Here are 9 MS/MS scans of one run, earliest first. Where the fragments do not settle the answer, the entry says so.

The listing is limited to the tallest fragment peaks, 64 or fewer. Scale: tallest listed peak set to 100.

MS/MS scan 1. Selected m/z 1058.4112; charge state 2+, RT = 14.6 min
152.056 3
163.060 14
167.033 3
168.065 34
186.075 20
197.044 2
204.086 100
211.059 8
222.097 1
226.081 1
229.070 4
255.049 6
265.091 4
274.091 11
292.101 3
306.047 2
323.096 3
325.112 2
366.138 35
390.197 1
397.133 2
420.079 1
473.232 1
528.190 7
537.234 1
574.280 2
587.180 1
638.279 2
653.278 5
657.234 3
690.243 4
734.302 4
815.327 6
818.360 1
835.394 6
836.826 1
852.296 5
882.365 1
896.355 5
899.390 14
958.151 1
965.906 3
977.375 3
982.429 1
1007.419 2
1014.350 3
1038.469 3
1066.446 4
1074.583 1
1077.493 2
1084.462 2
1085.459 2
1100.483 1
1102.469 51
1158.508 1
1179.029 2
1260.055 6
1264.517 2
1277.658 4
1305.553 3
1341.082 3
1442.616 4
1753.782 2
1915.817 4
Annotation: ox HexNAc 204.09, Y1+ 1102.47, ox HexHexNAc 366.14, ox HexNAc-2H2O 168.07, ox HexNAc-H2O 186.08, Y0+ 899.39, ox Hex2HexNAc 528.19, Y4++ 815.33, Y2++ 653.28, Y5++ 896.36, Y3++ 734.30, Y2+ 1305.55, y5+ 638.28, y5-CH4SO+ 574.28, y3+ 390.20, y4+ 537.23, y4-CH4SO+ 473.23
Match: NFTM(ox)NEK plus an N-glycan near 1216 Da; its composition is open (90%)

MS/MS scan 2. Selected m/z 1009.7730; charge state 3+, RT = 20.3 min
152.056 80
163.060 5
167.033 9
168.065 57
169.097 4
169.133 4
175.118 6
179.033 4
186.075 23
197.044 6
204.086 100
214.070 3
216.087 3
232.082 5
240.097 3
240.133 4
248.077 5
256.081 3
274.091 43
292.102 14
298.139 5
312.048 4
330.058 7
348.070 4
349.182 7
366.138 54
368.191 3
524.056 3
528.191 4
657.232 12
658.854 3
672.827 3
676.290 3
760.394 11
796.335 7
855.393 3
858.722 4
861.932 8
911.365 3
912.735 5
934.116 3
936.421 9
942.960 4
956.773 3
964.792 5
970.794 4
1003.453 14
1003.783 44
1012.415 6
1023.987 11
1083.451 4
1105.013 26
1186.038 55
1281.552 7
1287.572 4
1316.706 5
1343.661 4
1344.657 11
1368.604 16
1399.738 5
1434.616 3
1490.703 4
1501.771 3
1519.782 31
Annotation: none
Match: none found

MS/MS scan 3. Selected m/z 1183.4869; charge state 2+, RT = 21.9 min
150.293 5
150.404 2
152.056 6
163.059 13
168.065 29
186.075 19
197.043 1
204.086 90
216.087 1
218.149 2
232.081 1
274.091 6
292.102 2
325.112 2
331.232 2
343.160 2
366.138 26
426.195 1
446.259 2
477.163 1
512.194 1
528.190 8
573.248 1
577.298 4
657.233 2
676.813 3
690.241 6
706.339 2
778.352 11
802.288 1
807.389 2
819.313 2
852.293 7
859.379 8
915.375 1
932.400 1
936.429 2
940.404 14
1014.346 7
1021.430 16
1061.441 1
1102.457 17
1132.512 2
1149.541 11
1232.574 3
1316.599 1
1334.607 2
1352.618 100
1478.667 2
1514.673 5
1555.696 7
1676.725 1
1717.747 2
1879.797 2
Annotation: Y1+ 1352.62, ox HexNAc 204.09, ox HexNAc-2H2O 168.07, ox HexHexNAc 366.14, ox HexNAc-H2O 186.08, Y5++ 1021.43, Y4++ 940.40, Y0+ 1149.54, Y2++ 778.35, ox Hex2HexNAc 528.19, Y3++ 859.38, Y2+ 1555.70, y5+ 577.30, Y1++ 676.81, y4+ 446.26, y6+ 706.34, y7+ 807.39, b7+ 819.31, Y4+ 1879.80, y8+ 936.43, y2+ 218.15, y3+ 331.23, Y3+ 1717.75, b3+ 343.16, b8-NH3+ 915.38, b7-NH3+ 802.29, b5+ 573.25, int TEMD 477.16, b8+ 932.40, b4-H2O+ 426.20
Match: VNETEMDIAK plus an N-glycan near 1216 Da; its composition is open (90%)

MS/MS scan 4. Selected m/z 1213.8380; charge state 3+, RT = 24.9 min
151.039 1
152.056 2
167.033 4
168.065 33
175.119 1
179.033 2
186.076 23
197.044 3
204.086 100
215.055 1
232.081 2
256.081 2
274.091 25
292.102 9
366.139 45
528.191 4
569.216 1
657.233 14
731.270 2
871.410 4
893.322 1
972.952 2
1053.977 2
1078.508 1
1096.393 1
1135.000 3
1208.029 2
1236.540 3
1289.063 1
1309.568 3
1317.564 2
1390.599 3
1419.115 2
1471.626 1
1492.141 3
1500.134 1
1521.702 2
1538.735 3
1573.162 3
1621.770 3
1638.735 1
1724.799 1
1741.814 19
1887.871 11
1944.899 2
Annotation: none
Match: no reliable match

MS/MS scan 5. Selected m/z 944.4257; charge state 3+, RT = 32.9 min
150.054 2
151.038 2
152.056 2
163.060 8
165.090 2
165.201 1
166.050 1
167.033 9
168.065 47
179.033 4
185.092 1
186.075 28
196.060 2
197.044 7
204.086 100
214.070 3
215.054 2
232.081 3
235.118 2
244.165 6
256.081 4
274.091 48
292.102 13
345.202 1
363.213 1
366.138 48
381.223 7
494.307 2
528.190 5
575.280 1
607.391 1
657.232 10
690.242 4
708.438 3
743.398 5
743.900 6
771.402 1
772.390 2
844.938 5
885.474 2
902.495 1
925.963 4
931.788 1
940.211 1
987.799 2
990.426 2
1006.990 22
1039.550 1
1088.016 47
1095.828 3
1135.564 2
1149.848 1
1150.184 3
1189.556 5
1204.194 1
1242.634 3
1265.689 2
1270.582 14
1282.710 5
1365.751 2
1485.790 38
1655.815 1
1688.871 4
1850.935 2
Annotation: ox HexNAc 204.09, ox NeuAc-H2O 274.09, ox HexHexNAc 366.14, ox HexNAc-2H2O 168.07, Y5++ 1088.02, Y1+ 1485.79, ox HexNAc-H2O 186.08, Y4++ 1006.99, ox NeuAc 292.10, ox HexHexNAcNeuAc 657.23, y3+ 381.22, Y1++ isotope 743.90, y2+ 244.17, Y0+ 1282.71, Y1++ 743.40, ox Hex2HexNAc 528.19, Y2++ 844.94, Y2+ 1688.87, Y3++ 925.96, y6+ 708.44, int HP 235.12, b8-NH3+ 885.47, Y3+ 1850.94, y4+ 494.31, b7-NH3+ 772.39, b5+ 575.28, y3-H2O+ 363.21, b8+ 902.50, y5+ 607.39, b9+ 1039.55, b7-H2O+ 771.40
Match: AEFN(HexNAc3Hex4NeuAc1)ITLIHPK (90%)
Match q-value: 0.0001; Stretches of unproven order: A1-I5, P10-K11

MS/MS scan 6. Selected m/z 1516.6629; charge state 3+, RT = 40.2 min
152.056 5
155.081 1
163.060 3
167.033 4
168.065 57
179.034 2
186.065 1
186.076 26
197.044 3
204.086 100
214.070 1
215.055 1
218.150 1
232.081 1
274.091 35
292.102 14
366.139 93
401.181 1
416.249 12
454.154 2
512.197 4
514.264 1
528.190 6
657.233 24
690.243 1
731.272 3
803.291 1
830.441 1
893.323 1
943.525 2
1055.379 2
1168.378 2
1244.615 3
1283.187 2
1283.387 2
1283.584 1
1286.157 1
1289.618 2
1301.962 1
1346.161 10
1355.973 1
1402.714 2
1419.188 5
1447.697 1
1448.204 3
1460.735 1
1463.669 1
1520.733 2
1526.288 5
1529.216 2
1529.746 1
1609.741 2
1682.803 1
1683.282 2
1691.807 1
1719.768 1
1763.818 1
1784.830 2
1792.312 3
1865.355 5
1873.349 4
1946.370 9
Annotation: ox HexNAc 204.09, ox HexHexNAc 366.14, ox HexNAc-2H2O 168.07, ox NeuAc-H2O 274.09, ox HexNAc-H2O 186.08, ox HexHexNAcNeuAc 657.23, ox NeuAc 292.10, y4+ 416.25, Y1++ 1346.16, ox Hex2HexNAc 528.19, Y1+Fuc++ 1419.19, ox HexHexNAcFuc 512.20, Y2++ isotope 1448.20, Y0++ 1244.62, b12+ 1289.62, Y4++ 1609.74, b9+ 943.53, Y2+Fuc++ 1520.73, b13+ 1402.71, b5-H2O+ 514.26, Y2++ 1447.70, b2+ 155.08, b8+ 830.44, b4-H2O+ 401.18, y2+ 218.15
Match: GPYTLQGLLGC(cam)ELGPDN(HexNAc4Hex5Fuc1NeuAc1)TSVPTAK (90%)
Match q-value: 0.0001; Stretches of unproven order: G1-P2, Y3-L8, G10-E12, G14-V20, P21-T22, A23-K24

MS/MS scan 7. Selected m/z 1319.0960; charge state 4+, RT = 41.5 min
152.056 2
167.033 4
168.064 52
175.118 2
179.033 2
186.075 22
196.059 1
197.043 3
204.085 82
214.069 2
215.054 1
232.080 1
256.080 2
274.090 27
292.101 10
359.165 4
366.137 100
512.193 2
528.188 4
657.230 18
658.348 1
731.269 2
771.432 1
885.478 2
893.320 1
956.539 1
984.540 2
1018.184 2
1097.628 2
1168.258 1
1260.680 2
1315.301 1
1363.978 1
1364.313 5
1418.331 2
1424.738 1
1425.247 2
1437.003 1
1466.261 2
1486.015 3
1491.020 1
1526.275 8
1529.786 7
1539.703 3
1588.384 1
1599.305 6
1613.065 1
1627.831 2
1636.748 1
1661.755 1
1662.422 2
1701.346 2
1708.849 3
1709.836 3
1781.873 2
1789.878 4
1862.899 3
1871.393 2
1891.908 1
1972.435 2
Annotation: ox HexHexNAc 366.14, ox HexNAc 204.09, ox HexNAc-2H2O 168.06, ox NeuAc-H2O 274.09, ox HexNAc-H2O 186.08, ox HexHexNAcNeuAc 657.23, ox NeuAc 292.10, Y1++ 1526.28, b14+ 1529.79, Y1+Fuc++ 1599.31, Y4++ 1789.88, ox Hex2HexNAc 528.19, b3+ 359.17, Y3++ 1708.85, ox HexHexNAcFuc 512.19, b11+ 1260.68, b10+ 1097.63, b8+ 885.48, Y0++ isotope 1425.25, b9+ 984.54, y1+ 175.12, b6+ 658.35, b7+ 771.43, Y0++ 1424.74
Match: RSDSVILNVLYGPDAPTISPLN(HexNAc5Hex6Fuc1NeuAc1)TSYR (90%)
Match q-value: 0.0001; Stretches of unproven order: R1-D3, S4-I6, G12-D14, A15-Y25

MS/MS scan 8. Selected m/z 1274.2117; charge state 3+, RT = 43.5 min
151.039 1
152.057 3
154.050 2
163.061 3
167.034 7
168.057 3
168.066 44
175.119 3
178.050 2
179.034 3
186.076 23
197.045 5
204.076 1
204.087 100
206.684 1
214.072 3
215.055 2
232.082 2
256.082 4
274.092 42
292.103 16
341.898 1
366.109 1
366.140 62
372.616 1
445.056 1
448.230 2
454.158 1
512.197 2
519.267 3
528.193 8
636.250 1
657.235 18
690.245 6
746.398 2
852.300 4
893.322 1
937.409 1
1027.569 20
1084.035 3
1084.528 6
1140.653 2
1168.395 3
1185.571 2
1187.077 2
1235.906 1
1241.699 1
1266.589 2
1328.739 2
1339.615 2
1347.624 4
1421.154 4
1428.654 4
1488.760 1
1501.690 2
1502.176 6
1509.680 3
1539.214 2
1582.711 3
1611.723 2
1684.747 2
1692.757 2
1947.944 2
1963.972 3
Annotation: ox HexNAc 204.09, ox HexHexNAc 366.14, ox HexNAc-2H2O 168.07, ox NeuAc-H2O 274.09, ox HexNAc-H2O 186.08, y9+ 1027.57, ox HexHexNAcNeuAc 657.24, ox NeuAc 292.10, ox Hex2HexNAc 528.19, Y1++ isotope 1084.53, Y4++ 1347.62, Y0+ 1963.97, Y1++ 1084.04, y1+ 175.12, y4+ 519.27, ox HexHexNAcFuc 512.20, y3+ 448.23, Y3++ 1266.59, y10+ 1140.65, y12+ 1328.74, y6+ 746.40, Y2++ 1185.57, b8+ 937.41, y11+ 1241.70, y13+ 1488.76, b5+ 636.25
Match: DFVN(HexNAc3Hex5Fuc1NeuAc1)C(cam)STLPALNLASWR (90%)
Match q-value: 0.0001; Stretches of unproven order: D1-N4, P9-L11, N12-L13, S15-W16

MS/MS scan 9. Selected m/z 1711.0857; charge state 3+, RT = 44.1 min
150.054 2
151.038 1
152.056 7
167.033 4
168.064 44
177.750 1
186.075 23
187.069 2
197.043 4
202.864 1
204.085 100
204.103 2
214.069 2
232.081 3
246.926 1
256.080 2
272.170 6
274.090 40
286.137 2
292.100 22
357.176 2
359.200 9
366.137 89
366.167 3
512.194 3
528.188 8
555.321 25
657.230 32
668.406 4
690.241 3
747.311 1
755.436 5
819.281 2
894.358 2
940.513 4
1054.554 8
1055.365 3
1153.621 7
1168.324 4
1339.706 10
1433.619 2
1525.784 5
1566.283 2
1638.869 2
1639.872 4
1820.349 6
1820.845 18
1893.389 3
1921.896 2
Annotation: ox HexNAc 204.09, ox HexHexNAc 366.14, ox HexNAc-2H2O 168.06, ox NeuAc-H2O 274.09, ox HexHexNAcNeuAc 657.23, y5+ 555.32, ox HexNAc-H2O 186.08, ox NeuAc 292.10, Y1++ isotope 1820.85, y12+ 1339.71, y3+ 359.20, y10+ 1054.55, ox Hex2HexNAc 528.19, y11+ 1153.62, Y1++ 1820.35, y2+ 272.17, y13+ 1525.78, y7+ 755.44, y9+ 940.51, y14+ isotope 1639.87, y6+ 668.41, ox HexHexNAcFuc 512.19, Y1+Fuc++ 1893.39, y14+ 1638.87, b8+ 894.36, Y2++ 1921.90, b4+ 357.18, b3+ 286.14, b2+ 187.07, b7-H2O+ 747.31
Match: DAVAFTC(cam)EPEAQN(HexNAc3Hex4Fuc1NeuAc1)TTYLWWVNGQSLPVSPR (90%)
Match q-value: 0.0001; Stretches of unproven order: D1-A2, F5-E8, P9-Y16, G22-Q23, P26-V27, P29-R30

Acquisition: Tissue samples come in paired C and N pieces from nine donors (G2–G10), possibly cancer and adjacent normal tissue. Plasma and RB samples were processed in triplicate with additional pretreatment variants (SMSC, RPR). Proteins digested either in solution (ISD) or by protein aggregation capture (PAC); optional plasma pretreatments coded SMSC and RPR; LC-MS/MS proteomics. Enzyme: trypsin. Fragmentation | HCD.